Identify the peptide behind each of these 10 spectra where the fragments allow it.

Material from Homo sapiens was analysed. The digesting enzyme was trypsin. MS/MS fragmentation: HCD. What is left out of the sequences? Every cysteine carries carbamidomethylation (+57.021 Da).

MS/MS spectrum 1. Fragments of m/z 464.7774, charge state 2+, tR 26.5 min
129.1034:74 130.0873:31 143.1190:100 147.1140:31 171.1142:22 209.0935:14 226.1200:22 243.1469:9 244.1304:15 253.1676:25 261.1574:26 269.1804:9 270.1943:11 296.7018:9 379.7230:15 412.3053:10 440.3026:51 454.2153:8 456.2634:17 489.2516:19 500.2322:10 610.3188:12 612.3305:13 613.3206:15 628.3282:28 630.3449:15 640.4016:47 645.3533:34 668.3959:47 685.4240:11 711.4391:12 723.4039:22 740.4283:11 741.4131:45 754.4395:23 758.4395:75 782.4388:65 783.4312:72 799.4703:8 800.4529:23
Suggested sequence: GLIRPMNK, 99%
Modified residues: none
Stretches of unproven order: G1-L2
Peak identities:
129.1034 74 y1-18
130.0873 31 y1-17
143.1190 100 a2
147.1140 31 y1
171.1142 22 b2
209.0935 14 ?
226.1200 22 ?
243.1469 9 y2-18
244.1304 15 y2-17
253.1676 25 ?
261.1574 26 y2
269.1804 9 b5^2
270.1943 11 int(IR)
296.7018 9 ?
379.7230 15 y6^2
412.3053 10 a4
440.3026 51 b4
454.2153 8 ?
456.2634 17 p-17^2
489.2516 19 y4
500.2322 10 ?
610.3188 12 ?
612.3305 13 ?
613.3206 15 ?
628.3282 28 y5-17
630.3449 15 ?
640.4016 47 a6
645.3533 34 y5
668.3959 47 b6
685.4240 11 ?
711.4391 12 ?
723.4039 22 ?
740.4283 11 ?
741.4131 45 y6-17
754.4395 23 a7
758.4395 75 y6
782.4388 65 b7
783.4312 72 ?
799.4703 8 ?
800.4529 23 ?

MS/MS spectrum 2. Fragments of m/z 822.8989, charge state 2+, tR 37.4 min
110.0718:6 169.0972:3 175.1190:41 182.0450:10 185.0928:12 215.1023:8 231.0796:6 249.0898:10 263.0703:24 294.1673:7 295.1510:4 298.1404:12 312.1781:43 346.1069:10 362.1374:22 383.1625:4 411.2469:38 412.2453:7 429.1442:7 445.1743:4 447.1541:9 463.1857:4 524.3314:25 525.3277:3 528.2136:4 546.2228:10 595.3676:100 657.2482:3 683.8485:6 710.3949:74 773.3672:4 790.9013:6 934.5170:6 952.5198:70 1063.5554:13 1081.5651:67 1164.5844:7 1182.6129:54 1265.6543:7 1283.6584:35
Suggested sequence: VDM(+15.99)TTEEIDALVHR, 99%
Modified residues: oxidation on M3
Stretches of unproven order: none
Peak identities:
110.0718 6 immonium H
169.0972 3 ?
175.1190 41 y1
182.0450 10 ?
185.0928 12 ?
215.1023 8 b2
231.0796 6 int(M(+15.99)T-18)
249.0898 10 int(M(+15.99)T)
263.0703 24 int(DM(+15.99))
294.1673 7 y2-18
295.1510 4 y2-17
298.1404 12 b3-64
312.1781 43 y2
346.1069 10 ?
362.1374 22 b3
383.1625 4 ?
411.2469 38 y3
412.2453 7 y7^2
429.1442 7 ?
445.1743 4 b4-18
447.1541 9 ?
463.1857 4 b4
524.3314 25 y4
525.3277 3 ?
528.2136 4 ?
546.2228 10 b5-18
595.3676 100 y5
657.2482 3 ?
683.8485 6 ?
710.3949 74 y6
773.3672 4 y13^2
790.9013 6 p-64^2
934.5170 6 y8-18
952.5198 70 y8
1063.5554 13 y9-18
1081.5651 67 y9
1164.5844 7 ?
1182.6129 54 y10
1265.6543 7 y11-18
1283.6584 35 y11

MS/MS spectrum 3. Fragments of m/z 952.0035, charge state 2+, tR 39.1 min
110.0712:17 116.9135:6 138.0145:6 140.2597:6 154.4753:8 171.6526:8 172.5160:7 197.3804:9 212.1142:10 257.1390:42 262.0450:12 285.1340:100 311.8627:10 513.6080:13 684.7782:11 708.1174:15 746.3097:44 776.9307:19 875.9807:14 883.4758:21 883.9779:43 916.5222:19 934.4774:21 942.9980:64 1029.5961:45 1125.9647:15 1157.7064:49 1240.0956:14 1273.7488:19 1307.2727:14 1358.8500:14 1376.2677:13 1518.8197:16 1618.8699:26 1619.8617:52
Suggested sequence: HFTSSADKLTNLNLVSR, 90%
Modified residues: none
Stretches of unproven order: T3-D7, T10-R17
Peak identities:
110.0712 17 immonium H
116.9135 6 ?
138.0145 6 ?
140.2597 6 ?
154.4753 8 ?
171.6526 8 ?
172.5160 7 ?
197.3804 9 ?
212.1142 10 ?
257.1390 42 a2
262.0450 12 ?
285.1340 100 b2
311.8627 10 ?
513.6080 13 ?
684.7782 11 ?
708.1174 15 ?
746.3097 44 b7
776.9307 19 ?
875.9807 14 ?
883.4758 21 y16^2
883.9779 43 y16^2 M+1
916.5222 19 y8
934.4774 21 ?
942.9980 64 p-18^2
1029.5961 45 y9
1125.9647 15 ?
1157.7064 49 y10
1240.0956 14 ?
1273.7488 19 ?
1307.2727 14 ?
1358.8500 14 ?
1376.2677 13 ?
1518.8197 16 ?
1618.8699 26 y15
1619.8617 52 ?

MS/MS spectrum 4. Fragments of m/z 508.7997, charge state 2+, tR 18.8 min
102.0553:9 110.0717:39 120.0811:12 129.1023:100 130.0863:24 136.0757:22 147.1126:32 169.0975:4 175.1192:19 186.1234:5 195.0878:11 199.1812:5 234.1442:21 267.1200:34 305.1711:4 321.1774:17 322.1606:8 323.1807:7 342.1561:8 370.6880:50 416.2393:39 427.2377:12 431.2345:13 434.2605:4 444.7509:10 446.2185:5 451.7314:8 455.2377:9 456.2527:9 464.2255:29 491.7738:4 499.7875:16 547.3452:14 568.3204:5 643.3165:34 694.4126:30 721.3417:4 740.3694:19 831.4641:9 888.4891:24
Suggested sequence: KGHFLLSSK, 99%
Modified residues: none
Stretches of unproven order: none
Peak identities:
102.0553 9 ?
110.0717 39 immonium H
120.0811 12 immonium F
129.1023 100 y1-18
130.0863 24 y1-17
136.0757 22 ?
147.1126 32 y1
169.0975 4 b2-17
175.1192 19 ?
186.1234 5 b2
195.0878 11 int(GH)
199.1812 5 ?
234.1442 21 y2
267.1200 34 ?
305.1711 4 b3-18
321.1774 17 y3
322.1606 8 ?
323.1807 7 b3
342.1561 8 int(GHF)
370.6880 50 ?
416.2393 39 y7^2
427.2377 12 ?
431.2345 13 ?
434.2605 4 y4
444.7509 10 y8^2
446.2185 5 ?
451.7314 8 ?
455.2377 9 int(GHFL)
456.2527 9 ?
464.2255 29 ?
491.7738 4 ?
499.7875 16 p-18^2
547.3452 14 y5
568.3204 5 ?
643.3165 34 ?
694.4126 30 y6
721.3417 4 ?
740.3694 19 ?
831.4641 9 y7
888.4891 24 y8

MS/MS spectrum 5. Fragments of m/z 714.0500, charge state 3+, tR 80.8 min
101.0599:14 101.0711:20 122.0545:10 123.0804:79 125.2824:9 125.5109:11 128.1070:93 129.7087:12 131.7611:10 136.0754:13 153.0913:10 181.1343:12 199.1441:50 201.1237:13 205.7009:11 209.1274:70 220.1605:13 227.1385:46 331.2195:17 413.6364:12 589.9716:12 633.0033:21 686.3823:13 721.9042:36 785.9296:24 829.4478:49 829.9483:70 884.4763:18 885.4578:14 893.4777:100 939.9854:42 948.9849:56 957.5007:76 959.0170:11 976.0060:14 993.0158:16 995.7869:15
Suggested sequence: (+42.01)-LAQQSQALQELISELDRR, 90%
Modified residues: acetylation on the N-terminus
Stretches of unproven order: L8-D16
Peak identities:
101.0599 14 ?
101.0711 20 immonium Q
122.0545 10 ?
123.0804 79 ?
125.2824 9 ?
125.5109 11 ?
128.1070 93 a1
129.7087 12 ?
131.7611 10 ?
136.0754 13 ?
153.0913 10 ?
181.1343 12 ?
199.1441 50 a2
201.1237 13 int(IS)
205.7009 11 ?
209.1274 70 b2-18
220.1605 13 ?
227.1385 46 b2
331.2195 17 y2
413.6364 12 ?
589.9716 12 ?
633.0033 21 ?
686.3823 13 y11^2
721.9042 36 y12^2
785.9296 24 y13^2
829.4478 49 y14^2
829.9483 70 y14^2 M+1
884.4763 18 y15-18^2
885.4578 14 ?
893.4777 100 y15^2
939.9854 42 ?
948.9849 56 y16-17^2
957.5007 76 y16^2
959.0170 11 ?
976.0060 14 ?
993.0158 16 y17^2
995.7869 15 ?

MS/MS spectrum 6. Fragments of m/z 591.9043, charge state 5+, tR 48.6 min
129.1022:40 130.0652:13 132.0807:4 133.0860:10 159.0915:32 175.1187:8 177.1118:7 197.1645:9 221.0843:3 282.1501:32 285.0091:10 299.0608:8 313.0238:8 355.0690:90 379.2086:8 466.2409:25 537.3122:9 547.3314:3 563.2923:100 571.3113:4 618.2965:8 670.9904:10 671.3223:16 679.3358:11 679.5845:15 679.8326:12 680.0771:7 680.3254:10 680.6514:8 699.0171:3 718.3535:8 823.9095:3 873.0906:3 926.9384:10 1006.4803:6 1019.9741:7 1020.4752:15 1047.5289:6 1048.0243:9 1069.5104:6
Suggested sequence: KLPPDRVGANFDHSSRTSAGWLPSFGR, 60%
Peak identities:
129.1022 40 ?
130.0652 13 ?
132.0807 4 ?
133.0860 10 ?
159.0915 32 immonium W
175.1187 8 y1
177.1118 7 ?
197.1645 9 ?
221.0843 3 ?
282.1501 32 y5^2
285.0091 10 ?
299.0608 8 ?
313.0238 8 ?
355.0690 90 ?
379.2086 8 y3
466.2409 25 y4
537.3122 9 ?
547.3314 3 ?
563.2923 100 y5
571.3113 4 ?
618.2965 8 ?
670.9904 10 ?
671.3223 16 ?
679.3358 11 ?
679.5845 15 ?
679.8326 12 ?
680.0771 7 ?
680.3254 10 ?
680.6514 8 ?
699.0171 3 ?
718.3535 8 ?
823.9095 3 ?
873.0906 3 y24^3
926.9384 10 ?
1006.4803 6 ?
1019.9741 7 ?
1020.4752 15 ?
1047.5289 6 b20^2
1048.0243 9 b20^2 M+1
1069.5104 6 ?

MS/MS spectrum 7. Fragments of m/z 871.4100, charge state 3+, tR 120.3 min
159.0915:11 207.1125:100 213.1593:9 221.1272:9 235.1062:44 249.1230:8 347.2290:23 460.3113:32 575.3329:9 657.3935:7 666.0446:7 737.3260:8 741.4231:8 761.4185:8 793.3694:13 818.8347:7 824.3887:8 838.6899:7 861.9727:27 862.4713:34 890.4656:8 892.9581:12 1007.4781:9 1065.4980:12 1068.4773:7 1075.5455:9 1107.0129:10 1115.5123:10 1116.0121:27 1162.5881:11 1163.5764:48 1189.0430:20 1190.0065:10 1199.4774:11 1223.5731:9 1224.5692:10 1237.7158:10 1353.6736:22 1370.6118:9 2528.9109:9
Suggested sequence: SFFTDDDKQDHLSWEWN(+0.98)LSIK, 90%
Modified residues: deamidation on N17
Stretches of unproven order: S1-F2, K8-D10, H11-L12, S13-W14, S19-K21
Peak identities:
159.0915 11 immonium W
207.1125 100 a2
213.1593 9 ?
221.1272 9 int(FT-28)
235.1062 44 b2
249.1230 8 int(FT)
347.2290 23 y3
460.3113 32 y4
575.3329 9 y5
657.3935 7 ?
666.0446 7 ?
737.3260 8 ?
741.4231 8 ?
761.4185 8 y6
793.3694 13 y19^3
818.8347 7 ?
824.3887 8 ?
838.6899 7 ?
861.9727 27 ?
862.4713 34 ?
890.4656 8 y7
892.9581 12 y14^2
1007.4781 9 ?
1065.4980 12 y17^2
1068.4773 7 ?
1075.5455 9 ?
1107.0129 10 y18-18^2
1115.5123 10 ?
1116.0121 27 y18^2
1162.5881 11 ?
1163.5764 48 y9
1189.0430 20 ?
1190.0065 10 ?
1199.4774 11 b10
1223.5731 9 ?
1224.5692 10 ?
1237.7158 10 ?
1353.6736 22 ?
1370.6118 9 ?
2528.9109 9 ?

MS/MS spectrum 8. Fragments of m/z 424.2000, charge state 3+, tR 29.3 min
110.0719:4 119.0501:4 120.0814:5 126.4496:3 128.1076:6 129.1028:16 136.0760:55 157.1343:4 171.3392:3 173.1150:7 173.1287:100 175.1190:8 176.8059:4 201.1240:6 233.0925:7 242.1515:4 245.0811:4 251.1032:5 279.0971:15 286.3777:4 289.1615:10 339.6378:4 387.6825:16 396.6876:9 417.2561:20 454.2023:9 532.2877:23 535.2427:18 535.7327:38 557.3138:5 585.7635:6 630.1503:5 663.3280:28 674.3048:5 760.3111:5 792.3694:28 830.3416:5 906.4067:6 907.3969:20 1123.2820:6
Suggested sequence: TVYN(+0.98)EMDKNR, 90%
Modified residues: deamidation on N4
Stretches of unproven order: T1-V2
Peak identities:
110.0719 4 ?
119.0501 4 ?
120.0814 5 ?
126.4496 3 ?
128.1076 6 ?
129.1028 16 ?
136.0760 55 immonium Y
157.1343 4 ?
171.3392 3 ?
173.1150 7 ?
173.1287 100 a2
175.1190 8 y1
176.8059 4 ?
201.1240 6 b2
233.0925 7 ?
242.1515 4 ?
245.0811 4 ?
251.1032 5 int(YN(+0.98)-28)
279.0971 15 int(YN(+0.98))
286.3777 4 ?
289.1615 10 y2
339.6378 4 ?
387.6825 16 y6-18^2
396.6876 9 y6^2
417.2561 20 y3
454.2023 9 y7^2
532.2877 23 y4
535.2427 18 ?
535.7327 38 y8^2
557.3138 5 ?
585.7635 6 ?
630.1503 5 ?
663.3280 28 y5
674.3048 5 ?
760.3111 5 ?
792.3694 28 y6
830.3416 5 ?
906.4067 6 ?
907.3969 20 y7
1123.2820 6 ?

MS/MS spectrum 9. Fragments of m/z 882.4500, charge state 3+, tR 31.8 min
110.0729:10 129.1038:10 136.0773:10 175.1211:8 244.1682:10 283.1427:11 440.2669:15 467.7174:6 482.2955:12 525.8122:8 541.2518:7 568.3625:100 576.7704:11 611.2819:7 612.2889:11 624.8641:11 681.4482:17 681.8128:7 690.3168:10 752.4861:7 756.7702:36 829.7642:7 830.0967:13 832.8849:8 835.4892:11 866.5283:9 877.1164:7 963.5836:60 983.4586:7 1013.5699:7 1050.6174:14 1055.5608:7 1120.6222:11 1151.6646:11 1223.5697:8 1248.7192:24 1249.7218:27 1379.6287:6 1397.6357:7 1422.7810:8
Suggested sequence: ASPGHSPHYFAASSPTSPNALPPARK, 90%
Modified residues: none
Stretches of unproven order: A1-S2, P3-Y9, P22-K26
Peak identities:
110.0729 10 immonium H
129.1038 10 y1-18
136.0773 10 immonium Y
175.1211 8 ?
244.1682 10 ?
283.1427 11 int(PNA)
440.2669 15 ?
467.7174 6 b9^2
482.2955 12 y9^2
525.8122 8 y10^2
541.2518 7 b10^2
568.3625 100 y5
576.7704 11 b11^2
611.2819 7 ?
612.2889 11 b12^2
624.8641 11 y12^2
681.4482 17 y6
681.8128 7 ?
690.3168 10 b14-18^2
752.4861 7 y7
756.7702 36 ?
829.7642 7 y24^3
830.0967 13 y24^3 M+1
832.8849 8 b17-18^2
835.4892 11 ?
866.5283 9 y8
877.1164 7 ?
963.5836 60 y9
983.4586 7 ?
1013.5699 7 ?
1050.6174 14 y10
1055.5608 7 ?
1120.6222 11 ?
1151.6646 11 y11
1223.5697 8 b12
1248.7192 24 y12
1249.7218 27 y12 M+1
1379.6287 6 b14-18
1397.6357 7 b14
1422.7810 8 y14

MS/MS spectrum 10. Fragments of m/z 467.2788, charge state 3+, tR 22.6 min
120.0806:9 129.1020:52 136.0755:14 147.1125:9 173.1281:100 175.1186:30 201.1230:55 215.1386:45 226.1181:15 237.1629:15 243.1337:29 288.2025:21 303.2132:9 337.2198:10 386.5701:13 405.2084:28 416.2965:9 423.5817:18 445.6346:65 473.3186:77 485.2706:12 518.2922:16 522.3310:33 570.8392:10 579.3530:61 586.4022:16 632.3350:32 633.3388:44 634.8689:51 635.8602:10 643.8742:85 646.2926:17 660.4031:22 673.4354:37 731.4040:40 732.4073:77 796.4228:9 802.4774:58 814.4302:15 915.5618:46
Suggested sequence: IENKIESIGLKR, 99%
Modified residues: none
Stretches of unproven order: none
Peak identities:
120.0806 9 ?
129.1020 52 ?
136.0755 14 ?
147.1125 9 ?
173.1281 100 int(SI-28)
175.1186 30 y1
201.1230 55 int(SI)
215.1386 45 a2
226.1181 15 ?
237.1629 15 y4^2
243.1337 29 b2
288.2025 21 ?
303.2132 9 y2
337.2198 10 y6^2
386.5701 13 y10^3
405.2084 28 ?
416.2965 9 y3
423.5817 18 ?
445.6346 65 ?
473.3186 77 y4
485.2706 12 b4
518.2922 16 ?
522.3310 33 y9^2
570.8392 10 y10-17^2
579.3530 61 y10^2
586.4022 16 y5
632.3350 32 ?
633.3388 44 ?
634.8689 51 y11-18^2
635.8602 10 ?
643.8742 85 y11^2
646.2926 17 ?
660.4031 22 ?
673.4354 37 y6
731.4040 40 ?
732.4073 77 ?
796.4228 9 b7-18
802.4774 58 y7
814.4302 15 b7
915.5618 46 y8